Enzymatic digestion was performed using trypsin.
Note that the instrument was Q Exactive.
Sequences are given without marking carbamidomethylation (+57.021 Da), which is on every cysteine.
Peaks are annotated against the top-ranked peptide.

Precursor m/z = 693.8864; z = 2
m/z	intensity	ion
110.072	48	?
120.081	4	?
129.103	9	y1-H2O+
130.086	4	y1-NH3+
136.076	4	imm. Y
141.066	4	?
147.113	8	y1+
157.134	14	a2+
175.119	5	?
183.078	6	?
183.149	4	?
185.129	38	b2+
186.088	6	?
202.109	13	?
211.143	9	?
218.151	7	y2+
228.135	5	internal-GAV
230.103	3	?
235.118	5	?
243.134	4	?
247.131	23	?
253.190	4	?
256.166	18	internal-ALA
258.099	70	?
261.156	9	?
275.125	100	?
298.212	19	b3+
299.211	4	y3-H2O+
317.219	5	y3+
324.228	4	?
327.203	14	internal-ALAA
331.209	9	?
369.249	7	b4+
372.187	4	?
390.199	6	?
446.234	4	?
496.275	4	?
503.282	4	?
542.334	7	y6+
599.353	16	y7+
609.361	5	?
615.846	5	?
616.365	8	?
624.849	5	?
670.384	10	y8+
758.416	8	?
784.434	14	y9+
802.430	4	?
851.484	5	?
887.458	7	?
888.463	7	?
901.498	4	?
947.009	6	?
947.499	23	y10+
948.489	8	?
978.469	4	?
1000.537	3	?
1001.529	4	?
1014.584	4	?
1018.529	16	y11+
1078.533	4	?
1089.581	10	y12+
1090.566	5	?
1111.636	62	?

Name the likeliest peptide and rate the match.
LALAAYNAGPGAVAK
Probability correct: 0.90
Could also be: -
Likely co-fragmented peptide: ANPDRPAQGAVIEAQLDVGR [z=3] - 175.119 [y1+], 186.088 [b2+], 331.209 [y3+], 446.234 [y4+], 758.416 [y7+], 887.458 [y8+]